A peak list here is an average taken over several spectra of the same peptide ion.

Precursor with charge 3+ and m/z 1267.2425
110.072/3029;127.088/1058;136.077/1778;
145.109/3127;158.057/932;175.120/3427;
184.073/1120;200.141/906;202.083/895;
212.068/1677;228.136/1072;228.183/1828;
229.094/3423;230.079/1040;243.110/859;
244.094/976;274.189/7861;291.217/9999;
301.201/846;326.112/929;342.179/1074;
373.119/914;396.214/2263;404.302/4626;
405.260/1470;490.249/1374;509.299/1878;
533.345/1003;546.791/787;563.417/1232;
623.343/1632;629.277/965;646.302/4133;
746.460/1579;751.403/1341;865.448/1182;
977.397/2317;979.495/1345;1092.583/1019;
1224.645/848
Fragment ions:
175.120: y1
274.189: y2
646.302: y5
977.397: y8
396.214: b2
509.299: b3
623.343: b4
751.403: b5
865.448: b6
979.495: b7
490.249: b7 2+
1092.583: b8
546.791: b8 2+
629.277: y5-NH3
184.073: int(NS-H2O)
200.141: int(NI-CO)
202.083: int(NS)
228.136: int(NI)
229.094: int(NN)
243.110: int(NQ)
244.094: int(DQ)
342.179: int(NIN)
373.119: int(PC(+57.02)D)
110.072: immonium H
136.077: immonium Y
145.109: cleaved tag
Interpretation: (+144.10)-HNINQNNLYNNLDQNSVNNNNNIC(+57.02)GNPC(+57.02)DVR, probability 90%
PTMs: an iTRAQ 4-plex tag on the N-terminus, carbamidomethylation on C24 and carbamidomethylation on C28
Formula: C149[13C]3H239N54[15N]O56S2
Backbone bonds with an ion: 11 of 30
Order taken from the database: H1-N2, Y9-I23, C24-N26, P27-D29

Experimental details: The biological source of the sample is Plasmodium falciparum. MS2 fragmentation method: HCD.